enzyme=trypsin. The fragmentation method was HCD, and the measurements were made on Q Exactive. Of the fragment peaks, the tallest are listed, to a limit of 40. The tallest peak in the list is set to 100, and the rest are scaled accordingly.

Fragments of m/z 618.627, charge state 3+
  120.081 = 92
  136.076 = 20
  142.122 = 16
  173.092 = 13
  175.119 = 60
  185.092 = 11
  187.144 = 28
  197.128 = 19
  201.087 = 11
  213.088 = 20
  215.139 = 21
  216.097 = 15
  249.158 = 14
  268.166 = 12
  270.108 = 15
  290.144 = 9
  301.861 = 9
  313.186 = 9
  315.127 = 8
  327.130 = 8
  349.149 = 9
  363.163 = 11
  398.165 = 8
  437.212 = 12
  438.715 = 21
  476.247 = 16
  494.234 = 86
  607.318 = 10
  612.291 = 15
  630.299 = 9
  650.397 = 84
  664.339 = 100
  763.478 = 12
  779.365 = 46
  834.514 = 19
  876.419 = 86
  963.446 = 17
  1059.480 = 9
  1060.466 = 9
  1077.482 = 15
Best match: ITAENTFNSPDGLGFDR
How sure: 0.99
Formula: C80H120N22O29
Calculated monoisotopic mass: 1852.8592 Da
Share of listed intensity explained: 78%
Cleavages seen: 12 of 16
Cleavage: one end was not made by the enzyme
Marked peaks: 664.339 is y_6+ | 120.081 is Imm-F | 876.419 is y_8+ | 494.234 is y_4+ | 175.119 is y_1+ | 779.365 is y_7+ | 187.144 is a_2+ | 438.715 is y_8++ | 215.139 is b_2+ | 213.088 is internal-PD | 197.128 is b_2-H2O+ | 963.446 is y_9+ | 1077.482 is y_10+ | 216.097 is internal-NT | 270.108 is internal-PDG | 612.291 is b_6-H2O+ | 173.092 is internal-TA | 268.166 is b_3-H2O+ | 437.212 is y_3+ | 201.087 is internal-AE | 363.163 is internal-NTF | 185.092 is internal-SP | 607.318 is y_5+ | 1060.466 is y_10-NH3+ | 630.299 is b_6+ | 290.144 is y_2+ | 349.149 is internal-FNS | 1059.480 is y_10-H2O+ | 315.127 is internal-AEN